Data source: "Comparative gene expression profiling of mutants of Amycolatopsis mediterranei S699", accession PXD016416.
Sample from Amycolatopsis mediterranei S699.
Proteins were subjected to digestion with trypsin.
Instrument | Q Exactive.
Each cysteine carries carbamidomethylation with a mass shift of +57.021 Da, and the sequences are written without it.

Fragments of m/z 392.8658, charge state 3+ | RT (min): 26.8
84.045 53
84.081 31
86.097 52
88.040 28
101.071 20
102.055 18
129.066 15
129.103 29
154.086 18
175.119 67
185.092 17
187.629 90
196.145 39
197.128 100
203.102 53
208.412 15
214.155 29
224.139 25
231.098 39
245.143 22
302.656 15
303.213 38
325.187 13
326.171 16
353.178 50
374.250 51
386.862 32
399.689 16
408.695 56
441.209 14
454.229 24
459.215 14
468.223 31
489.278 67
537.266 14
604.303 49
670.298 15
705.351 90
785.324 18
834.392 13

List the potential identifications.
{"QLTETDDAKR": 0.99}

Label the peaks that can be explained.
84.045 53 Imm-E-H2O
84.081 31 Imm-K-NH3
86.097 52 Imm-L/I
88.040 28 Imm-D
101.071 20 a1
102.055 18 Imm-E
129.066 15 ?
129.103 29 ?
154.086 18 ?
175.119 67 y1
185.092 17 ?
187.629 90 y3 2+
196.145 39 ?
197.128 100 ?
203.102 53 int. TE-CO
208.412 15 ?
214.155 29 a2
224.139 25 b2-H2O
231.098 39 int. TE
245.143 22 y4 2+
302.656 15 y5 2+
303.213 38 y2
325.187 13 b3-H2O
326.171 16 b3-NH3
353.178 50 y6 2+
374.250 51 y3
386.862 32 prec-H2O 3+
399.689 16 ?
408.695 56 y7-H2O 2+
441.209 14 ?
454.229 24 b4-H2O
459.215 14 y8-H2O 2+
468.223 31 y8 2+
489.278 67 y4
537.266 14 ?
604.303 49 y5
670.298 15 b6-H2O
705.351 90 y6
785.324 18 b7-H2O
834.392 13 y7

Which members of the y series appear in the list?
y1, y2, y3, y4, y5, y6, y7 and y8.

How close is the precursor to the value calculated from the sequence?
Using the theoretical m/z of 392.8667, one obtains an error of -2.3 ppm.

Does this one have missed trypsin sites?
Yes; the enzyme missed 1, after K9.

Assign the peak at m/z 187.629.
m/z 187.629 represents y3 2+, namely the last 3 residues (AKR), charge 2+.